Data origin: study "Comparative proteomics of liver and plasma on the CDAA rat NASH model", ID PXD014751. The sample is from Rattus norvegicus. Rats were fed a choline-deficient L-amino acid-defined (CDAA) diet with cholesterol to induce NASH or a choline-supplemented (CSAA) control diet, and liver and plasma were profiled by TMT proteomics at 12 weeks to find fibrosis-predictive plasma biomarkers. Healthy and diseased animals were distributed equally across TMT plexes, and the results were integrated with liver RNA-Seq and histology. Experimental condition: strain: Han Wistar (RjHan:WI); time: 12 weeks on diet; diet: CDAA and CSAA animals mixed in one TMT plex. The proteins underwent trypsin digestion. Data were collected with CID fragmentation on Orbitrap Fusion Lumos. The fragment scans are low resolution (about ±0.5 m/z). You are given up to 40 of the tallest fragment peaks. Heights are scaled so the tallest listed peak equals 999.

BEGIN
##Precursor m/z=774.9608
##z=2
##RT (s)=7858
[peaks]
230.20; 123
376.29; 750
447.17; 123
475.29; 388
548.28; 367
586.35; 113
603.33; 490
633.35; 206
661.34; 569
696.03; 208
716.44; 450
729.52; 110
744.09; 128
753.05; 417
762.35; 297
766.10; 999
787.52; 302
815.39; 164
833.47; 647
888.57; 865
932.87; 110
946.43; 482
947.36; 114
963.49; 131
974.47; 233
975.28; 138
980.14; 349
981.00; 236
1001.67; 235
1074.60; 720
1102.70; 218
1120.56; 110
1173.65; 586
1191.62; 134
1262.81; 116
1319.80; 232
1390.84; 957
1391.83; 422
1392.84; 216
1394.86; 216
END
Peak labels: 376.29 y1 | 447.17 b2 | 475.29 y2 | 548.28 b3 | 586.35 y3-NH3 | 603.33 y3 | 633.35 a4 | 661.34 b4 | 716.44 y4 | 762.35 b5 | 766.10 p-H2O²⁺ | 787.52 y5 | 815.39 b6-H2O | 833.47 b6 | 888.57 y6 | 946.43 b7 | 947.36 b7 M+1 | 1001.67 y7 | 1074.60 b8 | 1102.70 y8 | 1173.65 b9 | 1262.81 y9
Sequence: (tmt)-GC(cam)TITALQVK(tmt) (high, 99%)
Mods: a TMT 6/10/11-plex tag on the N-terminus, carbamidomethylation on C2 and a TMT 6/10/11-plex tag on K10
Molecular formula: C62[13C]8H123N15[15N]2O19S
Monoisotopic mass: 1547.9111 Da
Mass error: -2.6 ppm
Intensity explained: 67%
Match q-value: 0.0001
Protein match: Galactose mutarotase (Galm, Q66HG4)
Residues: 37-46
Organism: Rattus norvegicus
Precursor neutral mass: 1547.907 Da